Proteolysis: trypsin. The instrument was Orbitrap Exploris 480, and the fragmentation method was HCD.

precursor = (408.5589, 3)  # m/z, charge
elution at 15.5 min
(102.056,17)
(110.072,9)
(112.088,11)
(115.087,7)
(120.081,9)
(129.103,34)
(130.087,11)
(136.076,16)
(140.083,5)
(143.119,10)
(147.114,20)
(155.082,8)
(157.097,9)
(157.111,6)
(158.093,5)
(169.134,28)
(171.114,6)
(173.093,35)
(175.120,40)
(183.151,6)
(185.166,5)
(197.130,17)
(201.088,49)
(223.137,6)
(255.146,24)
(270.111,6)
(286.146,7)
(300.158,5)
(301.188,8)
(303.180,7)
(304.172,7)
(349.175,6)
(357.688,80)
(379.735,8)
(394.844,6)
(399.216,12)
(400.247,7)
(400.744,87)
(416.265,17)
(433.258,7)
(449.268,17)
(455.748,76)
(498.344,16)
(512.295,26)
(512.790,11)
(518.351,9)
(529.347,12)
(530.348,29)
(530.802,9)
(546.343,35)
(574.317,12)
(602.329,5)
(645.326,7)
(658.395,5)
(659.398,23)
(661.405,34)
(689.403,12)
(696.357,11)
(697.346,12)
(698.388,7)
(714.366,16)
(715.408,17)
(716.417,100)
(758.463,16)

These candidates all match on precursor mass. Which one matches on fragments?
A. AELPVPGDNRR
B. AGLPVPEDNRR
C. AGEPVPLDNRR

Answer: A
Series b and y, matched ions: 7 for A, 2 for B and 2 for C.

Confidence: secure, 98%
Interpreted peaks: Imm-E at 102.056; Imm-R-17 at 112.088; y1-17 at 158.093; a2 at 173.093; y1 at 175.120; b2 at 201.088; y3^2+ at 223.137; int(PGD) at 270.111; y5-18^2+ at 300.158; y6-17^2+ at 349.175; y6^2+ at 357.688; y8^2+ at 455.748; y9^2+ at 512.295; y6-18 at 696.357; y6-17 at 697.346; y6 at 714.366
Probably co-isolated: VGELIQR (2+), giving b2 at 157.097; y2 at 303.180; y3 at 416.265; y4 at 529.347; y5 at 658.395; y6 at 715.408